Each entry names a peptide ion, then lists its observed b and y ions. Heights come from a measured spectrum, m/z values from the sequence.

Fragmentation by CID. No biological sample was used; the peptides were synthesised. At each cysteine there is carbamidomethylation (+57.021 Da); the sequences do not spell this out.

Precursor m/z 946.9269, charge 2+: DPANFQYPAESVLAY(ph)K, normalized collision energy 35
[
> [1057.497, 100.0] y9
> [836.357, 49.0] b7
> [1220.522, 48.0] b11
> [673.294, 25.0] b6
> [889.407, 18.0] y7
> [545.235, 15.0] b5
> [461.180, 12.0] y3
> [574.264, 12.0] y4
> [1495.687, 12.0] y12
> [390.142, 11.0] y2
> [760.364, 11.0] y6
> [674.813, 9.0] y11^2
> [805.369, 9.0] y13^2
> [1432.674, 9.0] b13
> [398.167, 7.0] b4
> [840.887, 6.0] y14^2
> [960.444, 5.0] y8
> [1503.711, 5.0] b14
> [1319.590, 4.0] b12
> [748.347, 3.0] y12^2
> [933.410, 3.0] b8
> [1133.490, 3.0] b10
> [1609.730, 3.0] y13
> [1746.741, 3.0] b15
> [529.252, 2.0] y9^2
> [1004.447, 2.0] b9
> [284.124, 1.0] b3
> [1348.618, 1.0] y11
]

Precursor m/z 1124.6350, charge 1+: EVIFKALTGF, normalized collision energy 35
[
> [902.535, 100.0] b8
> [801.487, 63.0] b7
> [959.556, 55.0] b9
> [688.403, 47.0] b6
> [783.440, 43.0] y7
> [636.372, 15.0] y6
> [896.524, 13.0] y8
> [617.366, 10.0] b5
> [489.271, 8.0] b4
> [995.592, 5.0] y9
> [324.155, 1.0] y3
]

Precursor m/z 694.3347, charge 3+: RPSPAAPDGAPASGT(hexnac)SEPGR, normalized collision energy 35
[
> [581.273, 100.0] y10^2
> [920.458, 79.0] b10
> [588.294, 69.0] b13^2
> [460.733, 68.0] b10^2
> [545.268, 37.0] y5
> [876.905, 29.0] b17^2
> [329.193, 27.0] y3
> [906.416, 20.0] y7
> [580.320, 17.0] b6
> [751.342, 15.0] y14^2
> [616.791, 12.0] y11^2
> [458.236, 11.0] y4
> [1161.538, 11.0] y10
> [509.283, 10.0] b5
> [792.400, 10.0] b8
> [993.448, 10.0] y8
> [849.395, 8.0] y6
> [254.161, 7.0] b2
> [425.201, 5.0] y6^2
> [645.302, 5.0] y12^2
> [812.384, 5.0] b16^2
> [768.868, 3.0] b15^2
> [1064.485, 3.0] y9
> [1088.548, 3.0] b12
> [497.228, 2.0] y8^2
> [677.373, 2.0] b7
> [702.815, 2.0] y13^2
> [925.432, 2.0] b18^2
> [1175.580, 2.0] b13
> [232.140, 1.0] y2
> [341.193, 1.0] b3
> [786.860, 1.0] y15^2
> [1232.575, 1.0] y11
]